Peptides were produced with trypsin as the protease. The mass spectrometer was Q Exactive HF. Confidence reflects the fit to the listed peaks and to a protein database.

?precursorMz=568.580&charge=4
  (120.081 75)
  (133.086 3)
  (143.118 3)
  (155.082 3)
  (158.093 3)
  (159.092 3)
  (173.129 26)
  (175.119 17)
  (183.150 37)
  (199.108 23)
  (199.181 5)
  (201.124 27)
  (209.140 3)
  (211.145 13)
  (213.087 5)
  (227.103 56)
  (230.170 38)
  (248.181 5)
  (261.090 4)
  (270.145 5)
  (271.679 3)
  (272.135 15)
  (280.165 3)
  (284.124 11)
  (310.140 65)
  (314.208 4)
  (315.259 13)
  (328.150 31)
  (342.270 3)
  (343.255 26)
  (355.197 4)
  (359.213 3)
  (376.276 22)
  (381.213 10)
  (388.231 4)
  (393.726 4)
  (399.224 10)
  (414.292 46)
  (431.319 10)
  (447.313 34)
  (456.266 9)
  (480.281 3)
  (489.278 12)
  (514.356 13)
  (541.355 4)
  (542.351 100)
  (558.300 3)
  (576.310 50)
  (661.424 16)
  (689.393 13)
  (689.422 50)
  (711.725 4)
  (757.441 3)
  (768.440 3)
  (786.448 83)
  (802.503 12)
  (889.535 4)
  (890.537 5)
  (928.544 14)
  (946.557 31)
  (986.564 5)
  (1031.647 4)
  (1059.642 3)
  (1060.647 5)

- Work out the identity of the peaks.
  - y(1)+, 175.119
- y(3)+, 388.231
- y(4)+, 489.278
- y(5)+, 576.310
- y(6)+, 689.393
- y(7)+, 786.448
- y(7)++, 393.726
- y(9)+, 986.564
- b(1)+, 343.255
- b(2)+, 414.292
- b(3)+, 542.351
- b(4)+, 689.422
- b(5)+, 802.503
- b(6)+, 889.535
- b(7)+, 946.557
- b(8)+, 1059.642
- y(1)-NH3+, 158.093
- y(2)-NH3+, 272.135
- y(7)-H2O+, 768.440
- b(7)-H2O+, 928.544
- a(1)+, 315.259
- a(3)+, 514.356
- a(4)+, 661.424
- a(8)+, 1031.647
- internal LS-CO, 173.129
- internal IP-CO, 183.150
- internal PE-CO, 199.108
- internal LS, 201.124
- internal IP, 211.145
- internal PE, 227.103
- internal PET-H2O, 310.140
- internal PET, 328.150
- internal SGIP, 355.197
- internal PLST, 399.224
- imm F, 120.081
- tag ion, 230.170

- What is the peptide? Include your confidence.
  (tmt)-IAQFLSGIPETVPLSTVNR 99%